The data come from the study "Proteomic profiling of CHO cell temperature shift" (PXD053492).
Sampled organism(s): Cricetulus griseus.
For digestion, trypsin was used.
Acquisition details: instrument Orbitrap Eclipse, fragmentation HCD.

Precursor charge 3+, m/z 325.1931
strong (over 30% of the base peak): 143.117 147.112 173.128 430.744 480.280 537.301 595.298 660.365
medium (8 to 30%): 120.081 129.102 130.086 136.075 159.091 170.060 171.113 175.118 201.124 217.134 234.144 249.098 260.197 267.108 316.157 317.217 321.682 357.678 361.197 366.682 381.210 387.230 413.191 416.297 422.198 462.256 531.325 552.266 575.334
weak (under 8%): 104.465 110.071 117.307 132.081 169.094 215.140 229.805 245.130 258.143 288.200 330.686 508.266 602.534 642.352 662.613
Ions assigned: y1 +R at 175.118, y2 +I at 288.200, y3 +K at 416.297, y4 +D at 531.325, y5 +E at 660.365, y5^2 at 330.686, y6^2 +I at 387.230, y7^2 +S at 430.744, b2 +LS at 201.124, y5-H2O at 642.352, y5-H2O^2 at 321.682, a2 at 173.128
Proposed peptide: LSIEDKIR
Conf.: 99%
Calculated monoisotopic mass: 972.5604 Da
Intensity explained: 33%
Bond coverage: 7 of 7
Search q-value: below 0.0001
Measured neutral mass: 972.557 Da
Order not fixed by the main ion series: none